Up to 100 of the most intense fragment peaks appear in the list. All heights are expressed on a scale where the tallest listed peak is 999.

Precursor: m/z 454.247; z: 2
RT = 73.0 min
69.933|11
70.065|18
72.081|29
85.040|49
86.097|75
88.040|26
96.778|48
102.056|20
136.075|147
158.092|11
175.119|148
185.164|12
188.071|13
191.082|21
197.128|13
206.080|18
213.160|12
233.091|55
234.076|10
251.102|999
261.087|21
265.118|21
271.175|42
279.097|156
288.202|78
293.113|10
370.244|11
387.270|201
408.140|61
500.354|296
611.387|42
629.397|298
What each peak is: 251.10 = a(2) | 629.40 = y(5) | 500.35 = y(4) | 387.27 = y(3) | 279.10 = b(2) | 175.12 = y(1) | 136.08 = immonium Y | 288.20 = y(2) | 86.10 = immonium L/I | 408.14 = b(3) | 611.39 = y(5)-H2O | 271.18 = y(2)-NH3 | 72.08 = immonium V | 88.04 = a(1) | 265.12 = internal YE-CO | 261.09 = b(2)-H2O | 102.06 = immonium E | 185.16 = internal IV-CO | 213.16 = internal IV | 370.24 = y(3)-NH3 | 158.09 = y(1)-NH3 | 293.11 = internal YE
Proposed sequence: DYEIVLR
Est. probability: 99%
PTMs: none
Monoisotopic mass: 906.4811 Da
Share of listed intensity explained: 91%
Cleavages seen: 5 of 6
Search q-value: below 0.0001
Taxon: Bacillus subtilis

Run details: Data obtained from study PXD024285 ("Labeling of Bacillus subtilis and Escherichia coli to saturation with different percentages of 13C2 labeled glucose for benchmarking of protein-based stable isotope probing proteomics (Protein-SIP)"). Species listed for the study: Escherichia coli and Bacillus subtilis subsp. subtilis 6051-HGW. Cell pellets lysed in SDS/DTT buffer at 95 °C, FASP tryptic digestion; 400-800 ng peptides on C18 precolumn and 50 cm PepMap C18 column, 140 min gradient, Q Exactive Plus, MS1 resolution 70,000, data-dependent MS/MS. Proteins were proteolysed with trypsin. Instrument = Q Exactive Plus; fragmentation = HCD.